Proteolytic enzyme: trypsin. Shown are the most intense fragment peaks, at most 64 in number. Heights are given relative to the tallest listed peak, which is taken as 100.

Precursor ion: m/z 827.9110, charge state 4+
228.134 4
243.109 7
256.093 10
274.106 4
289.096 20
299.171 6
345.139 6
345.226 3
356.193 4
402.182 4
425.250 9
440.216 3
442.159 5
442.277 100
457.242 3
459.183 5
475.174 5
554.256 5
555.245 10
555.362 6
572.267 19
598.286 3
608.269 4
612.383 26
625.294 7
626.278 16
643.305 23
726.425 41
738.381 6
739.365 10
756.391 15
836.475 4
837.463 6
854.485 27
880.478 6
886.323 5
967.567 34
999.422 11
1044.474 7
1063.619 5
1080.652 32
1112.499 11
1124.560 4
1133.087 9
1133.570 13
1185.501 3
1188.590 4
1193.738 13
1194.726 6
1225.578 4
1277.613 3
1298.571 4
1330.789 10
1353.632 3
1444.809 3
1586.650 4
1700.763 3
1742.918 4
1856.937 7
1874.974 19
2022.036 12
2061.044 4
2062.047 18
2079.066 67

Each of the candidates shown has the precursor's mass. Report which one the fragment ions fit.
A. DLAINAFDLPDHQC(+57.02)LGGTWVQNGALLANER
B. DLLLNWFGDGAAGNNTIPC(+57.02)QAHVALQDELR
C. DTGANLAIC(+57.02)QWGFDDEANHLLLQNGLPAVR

C
Per candidate, the matched b and y ions number 0 for A, 1 for B and 22 for C.

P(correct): 99%
Ion assignments: 345.23: y3; 442.28: y4; 555.36: y5; 612.38: y6; 726.43: y7; 854.49: y8; 967.57: y9; 1080.65: y10; 1193.74: y11; 1330.79: y12; 880.48: y16²⁺; 1874.97: y17; 2022.04: y18; 2079.07: y19; 1133.09: y20²⁺; 274.11: b3; 345.14: b4; 459.18: b5; 572.27: b6; 643.31: b7; 756.39: b8; 1044.47: b10; 425.25: y4-NH3; 837.46: y8-NH3; 1063.62: y10-NH3; 1742.92: y16-NH3; 2061.04: y19-H2O; 2062.05: y19-NH3; 1124.56: y20-NH3²⁺; 1188.59: y21-NH3²⁺; 256.09: b3-H2O; 442.16: b5-NH3; 554.26: b6-H2O; 555.25: b6-NH3; 625.29: b7-H2O; 626.28: b7-NH3; 738.38: b8-H2O; 739.37: b8-NH3; 228.13: internal NL; 243.11: internal QN; 289.10: internal C(+57.02)Q; 299.17: internal ANL; 356.19: internal LQN; 402.18: internal IC(+57.02)Q; 475.17: internal C(+57.02)QW